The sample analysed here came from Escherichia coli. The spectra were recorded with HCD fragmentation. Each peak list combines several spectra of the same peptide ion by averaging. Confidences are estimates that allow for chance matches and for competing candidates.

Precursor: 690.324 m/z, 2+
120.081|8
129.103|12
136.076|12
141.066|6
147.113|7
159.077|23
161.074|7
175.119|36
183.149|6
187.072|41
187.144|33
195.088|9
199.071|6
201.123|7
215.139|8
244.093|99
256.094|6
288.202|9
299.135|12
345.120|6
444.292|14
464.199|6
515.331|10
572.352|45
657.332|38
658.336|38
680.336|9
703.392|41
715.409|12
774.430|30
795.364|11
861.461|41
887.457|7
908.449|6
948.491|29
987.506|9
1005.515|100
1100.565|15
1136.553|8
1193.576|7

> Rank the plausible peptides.
DAGMGSSAMGAGVLR
Conf.: 99%
Also possible: n/a

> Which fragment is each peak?
175.119,y1
288.202,y2
444.292,y4
515.331,y5
572.352,y6
703.392,y7
774.430,y8
861.461,y9
948.491,y10
1005.515,y11
1136.553,y12
1193.576,y13
187.072,b2
244.093,b3
987.506,y11-H2O
159.077,a2